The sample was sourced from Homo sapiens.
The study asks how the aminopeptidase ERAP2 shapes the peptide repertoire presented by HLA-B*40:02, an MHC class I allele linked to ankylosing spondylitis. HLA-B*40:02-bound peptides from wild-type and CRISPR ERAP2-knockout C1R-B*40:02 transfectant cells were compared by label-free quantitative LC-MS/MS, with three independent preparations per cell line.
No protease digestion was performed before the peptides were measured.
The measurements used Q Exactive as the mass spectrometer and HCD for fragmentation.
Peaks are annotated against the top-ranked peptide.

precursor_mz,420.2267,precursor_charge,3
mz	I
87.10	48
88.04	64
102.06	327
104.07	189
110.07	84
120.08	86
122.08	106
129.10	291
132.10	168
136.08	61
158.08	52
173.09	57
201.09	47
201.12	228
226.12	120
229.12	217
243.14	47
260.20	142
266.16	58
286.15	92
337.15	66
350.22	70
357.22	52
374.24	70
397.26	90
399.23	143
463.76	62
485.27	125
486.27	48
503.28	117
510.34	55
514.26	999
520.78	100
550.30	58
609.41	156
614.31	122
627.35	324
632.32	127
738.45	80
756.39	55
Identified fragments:
132.10 → y(1)
260.20 → y(2)
374.24 → y(3)
503.28 → y(4)
632.32 → y(5)
286.15 → b(2)
399.23 → b(3)
514.26 → b(4)
627.35 → b(5)
756.39 → b(6)
485.27 → y(4)-H2O
614.31 → y(5)-H2O
486.27 → a(4)
201.12 → LD-CO internal
229.12 → LD internal
243.14 → NK internal
88.04 → imm D
102.06 → imm E
ID: RELDLEENKL
Confidence in the match: confident, 99%
Modifications: none
Elemental formula: C53H91N15O20
Error: +1.4 ppm
Matched intensity: 63%
Cleavages seen: 8 of 9
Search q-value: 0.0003
From protein: Leucine-rich repeat protein SHOC-2 (SHOC2, Q9UQ13)
Protein's organism: Homo sapiens
Measured neutral mass: 1257.658 Da
Residues whose order the peaks leave open: R1-E2